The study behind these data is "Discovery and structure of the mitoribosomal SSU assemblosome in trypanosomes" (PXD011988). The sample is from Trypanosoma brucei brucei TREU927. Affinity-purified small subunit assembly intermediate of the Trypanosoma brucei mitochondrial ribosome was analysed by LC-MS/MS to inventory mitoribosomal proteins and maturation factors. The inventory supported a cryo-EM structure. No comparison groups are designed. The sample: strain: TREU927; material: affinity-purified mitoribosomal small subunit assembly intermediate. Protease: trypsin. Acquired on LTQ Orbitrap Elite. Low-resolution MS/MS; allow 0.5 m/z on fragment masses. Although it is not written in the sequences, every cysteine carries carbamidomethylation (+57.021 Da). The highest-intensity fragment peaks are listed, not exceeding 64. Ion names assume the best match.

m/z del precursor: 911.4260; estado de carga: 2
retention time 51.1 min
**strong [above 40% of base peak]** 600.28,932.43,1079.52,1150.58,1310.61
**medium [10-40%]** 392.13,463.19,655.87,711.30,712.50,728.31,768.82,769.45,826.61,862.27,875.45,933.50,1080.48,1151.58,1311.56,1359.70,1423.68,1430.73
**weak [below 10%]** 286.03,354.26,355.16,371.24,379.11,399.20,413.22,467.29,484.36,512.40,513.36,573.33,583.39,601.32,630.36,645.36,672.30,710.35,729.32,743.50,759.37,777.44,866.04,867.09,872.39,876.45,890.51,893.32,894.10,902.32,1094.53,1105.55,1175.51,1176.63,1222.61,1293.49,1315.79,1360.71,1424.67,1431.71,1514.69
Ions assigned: b3 (286.03), a4 (371.24), y3 (392.13), b4 (399.20), y4 (463.19), a5 (484.36), b5 (512.40), y5 (600.28), y5 M+1 (601.32), y11 2+ (655.87), b6 (672.30), y6-H2O (710.35), y6-NH3 (711.30), y12 2+ (712.50), y6 (728.31), y6 M+1 (729.32), b7 (743.50), y13 2+ (768.82), y14 2+ (826.61), y15 2+ (862.27), b8-H2O (872.39), y7 (875.45), y7 M+1 (876.45), b8 (890.51), y8 (932.43), y8 M+1 (933.50), y9 (1079.52), y9 M+1 (1080.48), b10 (1094.53), y10 (1150.58), y10 M+1 (1151.58), b11 (1222.61), y11-NH3 (1293.49), y11 (1310.61), y11 M+1 (1311.56), b12 (1359.70), b12 M+1 (1360.71), y12 (1423.68), y12 M+1 (1424.67), b13 (1430.73), b13 M+1 (1431.71)
Best match: VADILCAFGFQHAGCR
Confidence in the match: 99%
Other possibilities: none in contention
Modified residues: only the fixed ones | Elemental formula: C79H120N24O22S2 | Calculated mass: 1820.8450 Da | Precursor error: -4.2 ppm | Backbone bonds with an ion: 13 of 15 | Neutral mass: 1820.837 Da